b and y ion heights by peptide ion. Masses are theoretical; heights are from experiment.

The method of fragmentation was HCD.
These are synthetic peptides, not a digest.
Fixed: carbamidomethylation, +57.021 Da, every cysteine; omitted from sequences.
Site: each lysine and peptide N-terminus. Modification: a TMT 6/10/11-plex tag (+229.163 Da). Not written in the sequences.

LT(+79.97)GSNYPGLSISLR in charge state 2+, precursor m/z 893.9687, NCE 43
mass: 175.119 | int: 0.99 | assignment: y1
mass: 288.203 | int: 0.14 | assignment: y2
mass: 343.254 | int: 1.00 | assignment: b1
mass: 375.235 | int: 0.19 | assignment: y3
mass: 488.319 | int: 0.17 | assignment: y4
mass: 575.351 | int: 0.15 | assignment: y5
mass: 688.435 | int: 0.05 | assignment: y6
mass: 745.457 | int: 0.10 | assignment: y7
mass: 782.365 | int: 0.06 | assignment: b5
mass: 842.509 | int: 0.53 | assignment: y8
mass: 945.428 | int: 0.06 | assignment: b6
mass: 1005.573 | int: 0.18 | assignment: y9
mass: 1099.502 | int: 0.03 | assignment: b8
mass: 1119.616 | int: 0.08 | assignment: y10
mass: 1206.648 | int: 0.05 | assignment: y11
mass: 1263.669 | int: 0.27 | assignment: y12

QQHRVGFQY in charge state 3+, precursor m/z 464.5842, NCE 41
mass: 120.081 | int: 1.00 | assignment: imm F
mass: 182.081 | int: 0.82 | assignment: y1
mass: 312.177 | int: 0.08 | assignment: b3++
mass: 358.229 | int: 0.39 | assignment: b1
mass: 390.227 | int: 0.66 | assignment: b4++
mass: 439.762 | int: 0.17 | assignment: b5++
mass: 468.272 | int: 0.78 | assignment: b6++
mass: 486.287 | int: 0.48 | assignment: b2
mass: 541.806 | int: 0.16 | assignment: b7++
mass: 605.836 | int: 0.04 | assignment: b8++
mass: 623.346 | int: 0.27 | assignment: b3
mass: 779.447 | int: 0.04 | assignment: b4
mass: 935.537 | int: 0.05 | assignment: b6

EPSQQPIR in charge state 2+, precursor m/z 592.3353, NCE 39
mass: 175.119 | int: 0.35 | assignment: y1
mass: 288.203 | int: 0.01 | assignment: y2
mass: 359.213 | int: 0.74 | assignment: b1
mass: 385.256 | int: 0.13 | assignment: y3
mass: 413.233 | int: 0.05 | assignment: y7++
mass: 456.266 | int: 0.03 | assignment: b2
mass: 513.314 | int: 0.04 | assignment: y4
mass: 543.298 | int: 0.11 | assignment: b3
mass: 641.373 | int: 0.04 | assignment: y5
mass: 671.356 | int: 0.23 | assignment: b4
mass: 728.405 | int: 0.05 | assignment: y6
mass: 799.415 | int: 0.40 | assignment: b5
mass: 825.458 | int: 1.00 | assignment: y7
mass: 896.468 | int: 0.03 | assignment: b6
mass: 1009.552 | int: 0.08 | assignment: b7

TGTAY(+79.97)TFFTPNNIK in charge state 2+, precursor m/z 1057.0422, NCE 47
mass: 331.218 | int: 0.46 | assignment: b1
mass: 376.276 | int: 1.00 | assignment: y1
mass: 388.239 | int: 0.49 | assignment: b2
mass: 489.287 | int: 0.66 | assignment: b3
mass: 489.360 | int: 0.25 | assignment: y2
mass: 560.324 | int: 0.54 | assignment: b4
mass: 603.403 | int: 0.12 | assignment: y3
mass: 717.446 | int: 0.07 | assignment: y4
mass: 803.354 | int: 0.17 | assignment: b5
mass: 814.498 | int: 0.24 | assignment: y5
mass: 904.401 | int: 0.10 | assignment: b6
mass: 1051.470 | int: 0.09 | assignment: b7

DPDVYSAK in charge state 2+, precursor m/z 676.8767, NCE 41
mass: 345.197 | int: 1.00 | assignment: b1
mass: 376.276 | int: 0.32 | assignment: y1
mass: 442.250 | int: 0.02 | assignment: b2
mass: 447.313 | int: 0.19 | assignment: y2
mass: 534.345 | int: 0.32 | assignment: y3
mass: 557.277 | int: 0.77 | assignment: b3
mass: 656.345 | int: 0.17 | assignment: b4
mass: 697.408 | int: 0.27 | assignment: y4
mass: 796.477 | int: 0.21 | assignment: y5
mass: 819.409 | int: 0.12 | assignment: b5
mass: 906.441 | int: 0.09 | assignment: b6
mass: 911.504 | int: 0.06 | assignment: y6
mass: 977.478 | int: 0.04 | assignment: b7
mass: 1008.556 | int: 0.36 | assignment: y7

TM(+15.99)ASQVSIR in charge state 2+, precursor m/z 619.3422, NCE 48
mass: 175.119 | int: 1.00 | assignment: y1
mass: 288.203 | int: 0.13 | assignment: y2
mass: 331.218 | int: 0.30 | assignment: b1
mass: 375.235 | int: 0.11 | assignment: y3
mass: 474.303 | int: 0.09 | assignment: y4
mass: 478.253 | int: 0.06 | assignment: b2
mass: 549.290 | int: 0.06 | assignment: b3
mass: 602.362 | int: 0.16 | assignment: y5
mass: 636.322 | int: 0.06 | assignment: b4
mass: 689.394 | int: 0.11 | assignment: y6
mass: 760.431 | int: 0.21 | assignment: y7
mass: 764.381 | int: 0.10 | assignment: b5

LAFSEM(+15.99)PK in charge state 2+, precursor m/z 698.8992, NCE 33
mass: 343.254 | int: 0.73 | assignment: b1
mass: 376.276 | int: 0.09 | assignment: y1
mass: 414.291 | int: 0.73 | assignment: b2
mass: 473.328 | int: 1.00 | assignment: y2
mass: 561.360 | int: 0.36 | assignment: b3
mass: 620.364 | int: 0.18 | assignment: y3
mass: 648.392 | int: 0.18 | assignment: b4
mass: 777.434 | int: 0.55 | assignment: b5
mass: 836.439 | int: 0.09 | assignment: y5
mass: 924.470 | int: 0.09 | assignment: b6
mass: 983.507 | int: 0.09 | assignment: y6
mass: 1054.544 | int: 0.09 | assignment: y7

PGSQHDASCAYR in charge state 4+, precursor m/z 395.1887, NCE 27
mass: 175.119 | int: 0.28 | assignment: y1
mass: 205.113 | int: 0.06 | assignment: y3++
mass: 328.645 | int: 0.10 | assignment: y5++
mass: 338.182 | int: 0.89 | assignment: y2
mass: 368.701 | int: 0.21 | assignment: b5++
mass: 409.219 | int: 1.00 | assignment: y3
mass: 426.214 | int: 0.58 | assignment: b6++
mass: 461.733 | int: 0.53 | assignment: b7++
mass: 505.249 | int: 0.68 | assignment: b8++
mass: 569.250 | int: 0.37 | assignment: y4
mass: 585.264 | int: 0.11 | assignment: b9++
mass: 656.282 | int: 0.19 | assignment: y5
mass: 842.346 | int: 0.03 | assignment: y7

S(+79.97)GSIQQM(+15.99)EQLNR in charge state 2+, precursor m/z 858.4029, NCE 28
mass: 175.119 | int: 0.69 | assignment: y1
mass: 289.162 | int: 0.30 | assignment: y2
mass: 397.169 | int: 1.00 | assignment: b1
mass: 402.246 | int: 0.28 | assignment: y3
mass: 454.190 | int: 0.11 | assignment: b2
mass: 530.305 | int: 0.80 | assignment: y4
mass: 541.222 | int: 0.19 | assignment: b3
mass: 654.306 | int: 0.23 | assignment: b4
mass: 659.347 | int: 0.28 | assignment: y5
mass: 782.365 | int: 0.44 | assignment: b5
mass: 806.383 | int: 0.20 | assignment: y6
mass: 910.423 | int: 0.27 | assignment: b6
mass: 934.441 | int: 0.20 | assignment: y7
mass: 1057.459 | int: 0.07 | assignment: b7
mass: 1062.500 | int: 0.24 | assignment: y8
mass: 1175.584 | int: 0.15 | assignment: y9
mass: 1186.501 | int: 0.07 | assignment: b8
mass: 1262.616 | int: 0.06 | assignment: y10
mass: 1319.637 | int: 0.33 | assignment: y11
mass: 1427.644 | int: 0.07 | assignment: b10

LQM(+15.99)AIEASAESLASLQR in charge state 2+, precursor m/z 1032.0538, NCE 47
mass: 175.119 | int: 0.64 | assignment: y1
mass: 303.178 | int: 0.12 | assignment: y2
mass: 343.254 | int: 1.00 | assignment: b1
mass: 416.262 | int: 0.19 | assignment: y3
mass: 471.313 | int: 0.73 | assignment: b2
mass: 503.294 | int: 0.10 | assignment: y4
mass: 574.331 | int: 0.08 | assignment: y5
mass: 618.348 | int: 0.07 | assignment: b3
mass: 687.415 | int: 0.04 | assignment: y6
mass: 689.385 | int: 0.10 | assignment: b4
mass: 774.447 | int: 0.17 | assignment: y7
mass: 802.469 | int: 0.04 | assignment: b5
mass: 903.489 | int: 0.01 | assignment: y8
mass: 931.512 | int: 0.02 | assignment: b6
mass: 974.527 | int: 0.03 | assignment: y9
mass: 1061.559 | int: 0.02 | assignment: y10
mass: 1132.596 | int: 0.07 | assignment: y11
mass: 1261.638 | int: 0.02 | assignment: y12
mass: 1445.759 | int: 0.02 | assignment: y14

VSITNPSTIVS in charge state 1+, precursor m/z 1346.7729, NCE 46
mass: 329.239 | int: 0.79 | assignment: b1
mass: 416.271 | int: 1.00 | assignment: b2
mass: 529.355 | int: 0.23 | assignment: b3
mass: 630.402 | int: 0.12 | assignment: b4
mass: 744.445 | int: 0.09 | assignment: b5

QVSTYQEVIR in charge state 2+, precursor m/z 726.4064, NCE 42
mass: 175.119 | int: 1.00 | assignment: y1
mass: 288.203 | int: 0.17 | assignment: y2
mass: 358.229 | int: 0.93 | assignment: b1
mass: 387.271 | int: 0.30 | assignment: y3
mass: 457.297 | int: 0.39 | assignment: b2
mass: 516.314 | int: 0.10 | assignment: y4
mass: 544.329 | int: 0.33 | assignment: b3
mass: 644.373 | int: 0.11 | assignment: y5
mass: 645.377 | int: 0.64 | assignment: b4
mass: 807.436 | int: 0.13 | assignment: y6
mass: 808.440 | int: 0.34 | assignment: b5
mass: 908.484 | int: 0.13 | assignment: y7
mass: 936.499 | int: 0.26 | assignment: b6
mass: 995.516 | int: 0.19 | assignment: y8
mass: 1065.541 | int: 0.20 | assignment: b7
mass: 1094.584 | int: 0.16 | assignment: y9
mass: 1164.610 | int: 0.02 | assignment: b8

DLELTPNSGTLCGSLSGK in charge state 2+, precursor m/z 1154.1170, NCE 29
mass: 345.197 | int: 0.20 | assignment: b1
mass: 376.276 | int: 0.12 | assignment: y1
mass: 433.297 | int: 0.12 | assignment: y2
mass: 458.281 | int: 0.12 | assignment: b2
mass: 520.329 | int: 0.20 | assignment: y3
mass: 587.324 | int: 0.48 | assignment: b3
mass: 633.413 | int: 0.08 | assignment: y4
mass: 700.408 | int: 0.52 | assignment: b4
mass: 720.445 | int: 0.04 | assignment: y5
mass: 753.893 | int: 0.12 | assignment: y13++
mass: 777.467 | int: 0.16 | assignment: y6
mass: 801.456 | int: 0.92 | assignment: b5
mass: 937.497 | int: 0.20 | assignment: y7
mass: 1012.551 | int: 0.08 | assignment: b7
mass: 1050.582 | int: 0.12 | assignment: y8
mass: 1099.583 | int: 0.04 | assignment: b8
mass: 1151.629 | int: 0.04 | assignment: y9
mass: 1208.651 | int: 0.12 | assignment: y10
mass: 1257.652 | int: 0.04 | assignment: b10
mass: 1295.683 | int: 0.12 | assignment: y11
mass: 1370.736 | int: 0.04 | assignment: b11
mass: 1409.726 | int: 0.08 | assignment: y12
mass: 1506.778 | int: 1.00 | assignment: y13
mass: 1607.826 | int: 0.20 | assignment: y14
mass: 1720.910 | int: 0.12 | assignment: y15
mass: 1849.953 | int: 0.04 | assignment: y16

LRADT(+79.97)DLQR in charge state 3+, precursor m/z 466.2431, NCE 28
mass: 175.119 | int: 0.30 | assignment: y1
mass: 250.181 | int: 0.07 | assignment: b2++
mass: 285.700 | int: 0.03 | assignment: b3++
mass: 303.178 | int: 0.10 | assignment: y2
mass: 343.213 | int: 1.00 | assignment: b4++
mass: 416.262 | int: 0.55 | assignment: y3
mass: 491.234 | int: 0.46 | assignment: b6++
mass: 531.289 | int: 0.41 | assignment: y4
mass: 547.776 | int: 0.11 | assignment: b7++
mass: 611.805 | int: 0.16 | assignment: b8++
mass: 712.303 | int: 0.03 | assignment: y5